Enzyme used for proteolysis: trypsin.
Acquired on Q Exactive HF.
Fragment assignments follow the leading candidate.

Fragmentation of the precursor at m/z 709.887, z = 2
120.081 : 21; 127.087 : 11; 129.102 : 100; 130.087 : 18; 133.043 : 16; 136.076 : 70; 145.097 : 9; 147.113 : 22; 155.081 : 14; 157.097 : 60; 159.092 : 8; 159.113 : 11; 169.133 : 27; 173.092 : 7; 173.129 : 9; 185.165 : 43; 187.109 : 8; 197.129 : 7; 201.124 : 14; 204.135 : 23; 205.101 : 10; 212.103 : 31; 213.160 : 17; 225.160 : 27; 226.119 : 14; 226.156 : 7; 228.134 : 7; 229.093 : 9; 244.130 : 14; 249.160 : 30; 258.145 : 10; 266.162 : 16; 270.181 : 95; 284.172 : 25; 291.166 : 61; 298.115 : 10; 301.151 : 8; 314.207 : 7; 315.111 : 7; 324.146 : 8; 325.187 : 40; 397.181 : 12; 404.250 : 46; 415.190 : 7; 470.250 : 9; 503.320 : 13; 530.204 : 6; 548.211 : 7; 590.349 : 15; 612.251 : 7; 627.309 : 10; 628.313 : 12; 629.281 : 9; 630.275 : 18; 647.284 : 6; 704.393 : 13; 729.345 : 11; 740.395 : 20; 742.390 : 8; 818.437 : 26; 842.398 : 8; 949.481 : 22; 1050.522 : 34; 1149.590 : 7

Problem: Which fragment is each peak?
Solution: 147.113 = y1 +K | 204.135 = y2 +G | 291.166 = y3 +S | 404.250 = y4 +I | 503.320 = y5 +V | 590.349 = y6 +S | 704.393 = y7 +N | 818.437 = y8 +N | 949.481 = y9 +M | 1050.522 = y10 +T | 1149.590 = y11 +V | 157.097 = b2 +GV | 270.181 = b3 +L | 130.087 = y1-17 | 187.109 = y2-17 | 129.102 = a2 | 173.129 = internal VT-28 | 185.165 = internal VL-28 | 201.124 = internal VT | 213.160 = internal VL | 229.093 = internal NN | 258.145 = internal ISG | 301.151 = internal NSV | 314.207 = internal LVT | 415.190 = internal NNSV

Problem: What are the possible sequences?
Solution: GVLVTMNNSVISGK, probability 99%